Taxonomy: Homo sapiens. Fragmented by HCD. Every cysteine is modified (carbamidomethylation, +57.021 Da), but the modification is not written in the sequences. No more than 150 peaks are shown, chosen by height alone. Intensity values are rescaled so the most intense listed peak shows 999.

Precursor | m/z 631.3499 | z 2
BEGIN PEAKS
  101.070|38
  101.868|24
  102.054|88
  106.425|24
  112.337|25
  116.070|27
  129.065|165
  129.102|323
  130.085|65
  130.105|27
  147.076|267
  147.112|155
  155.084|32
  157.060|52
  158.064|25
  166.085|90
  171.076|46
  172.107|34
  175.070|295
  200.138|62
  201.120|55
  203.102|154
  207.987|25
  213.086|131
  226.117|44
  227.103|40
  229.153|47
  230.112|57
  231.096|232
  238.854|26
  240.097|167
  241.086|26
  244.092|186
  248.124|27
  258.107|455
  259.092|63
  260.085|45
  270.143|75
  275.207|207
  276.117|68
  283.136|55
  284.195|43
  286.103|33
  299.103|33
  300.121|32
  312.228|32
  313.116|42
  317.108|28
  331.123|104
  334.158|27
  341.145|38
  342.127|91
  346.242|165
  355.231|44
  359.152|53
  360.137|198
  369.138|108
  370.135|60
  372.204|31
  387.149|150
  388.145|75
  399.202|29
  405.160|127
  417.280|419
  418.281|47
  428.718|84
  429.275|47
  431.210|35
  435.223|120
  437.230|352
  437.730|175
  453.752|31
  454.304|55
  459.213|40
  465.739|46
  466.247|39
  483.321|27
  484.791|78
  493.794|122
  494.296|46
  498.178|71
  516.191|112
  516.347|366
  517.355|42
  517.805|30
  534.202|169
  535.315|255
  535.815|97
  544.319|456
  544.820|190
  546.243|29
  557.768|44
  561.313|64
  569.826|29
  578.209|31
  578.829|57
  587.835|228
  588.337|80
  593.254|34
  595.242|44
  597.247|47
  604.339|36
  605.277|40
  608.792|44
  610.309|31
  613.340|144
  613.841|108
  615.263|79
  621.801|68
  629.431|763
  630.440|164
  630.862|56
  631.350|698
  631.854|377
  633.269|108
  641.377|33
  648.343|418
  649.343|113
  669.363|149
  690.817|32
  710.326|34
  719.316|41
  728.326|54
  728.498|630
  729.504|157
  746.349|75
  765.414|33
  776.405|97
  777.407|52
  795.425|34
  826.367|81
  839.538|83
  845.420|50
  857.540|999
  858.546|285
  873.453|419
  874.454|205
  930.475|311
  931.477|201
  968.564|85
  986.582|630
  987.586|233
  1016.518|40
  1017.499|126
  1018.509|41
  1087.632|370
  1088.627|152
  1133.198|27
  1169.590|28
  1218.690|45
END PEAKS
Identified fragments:
| m/z | ion |
|---|---|
| 857.540 | y8 |
| 629.431 | y6 |
| 631.350 | precursor^2 |
| 728.498 | y7 |
| 986.582 | y9 |
| 544.319 | y10^2 |
| 258.107 | b3-H2O |
| 417.280 | y4 |
| 631.854 | precursor^2 isotope |
| 1087.632 | y10 |
| 516.347 | y5 |
| 129.102 | y1-H2O |
| 175.070 | b2 |
| 858.546 | y8 isotope |
| 147.076 | a2 |
| 535.315 | y10-H2O^2 |
| 987.586 | y9 isotope |
| 231.096 | int. TE |
| 587.835 | y11^2 |
| 275.207 | y2 |
| 360.137 | int. TEE |
| 544.820 | y10^2 isotope |
| 534.202 | b5 |
| 346.242 | y3 |
| 630.440 | y6 isotope |
| 729.504 | y7 isotope |
| 147.112 | y1 |
| 203.102 | int. TE-CO |
| 1088.627 | y10 isotope |
| 387.149 | b4-H2O |
| 213.086 | int. TE-H2O |
| 405.160 | b4 |
| 493.794 | y9^2 |
| 516.191 | b5-H2O |
| 633.269 | b6 |
| 535.815 | y10-H2O^2 isotope |
| 342.127 | int. TEE-H2O |
| 102.054 | imm(E) |
| 968.564 | y9-H2O |
| 839.538 | y8-H2O |
| 588.337 | y11^2 isotope |
| 615.263 | b6-H2O |
| 484.791 | y9-H2O^2 |
| 746.349 | b7 |
| 276.117 | b3 |
| 130.085 | y1-NH3 |
| 259.092 | int. EE |
| 200.138 | int. AK |
| 578.829 | y11-H2O^2 |
| 157.060 | b2-H2O |
| 845.420 | b8 |
| 418.281 | y4 isotope |
| 429.275 | y8^2 |
| 494.296 | y9^2 isotope |
| 355.231 | int. LVAA |
| 284.195 | int. LVA |
| 517.355 | y5 isotope |
| 605.277 | a6 |
| 312.228 | int. VLV |
| 248.124 | a3 |
| 130.105 | y1-H2O isotope |
Leading candidate: SSTEEVLVAAKK [high, 90%]
Molecular formula: C54H96N14O20
Monoisotopic mass: 1260.6925 Da
Explained intensity: 65%
Cleavages seen: 11 of 11
Source protein: Integrin alpha-1 (ITGA1, P56199)
Position in protein: 228-239
Species: Homo sapiens
Order taken from the database: none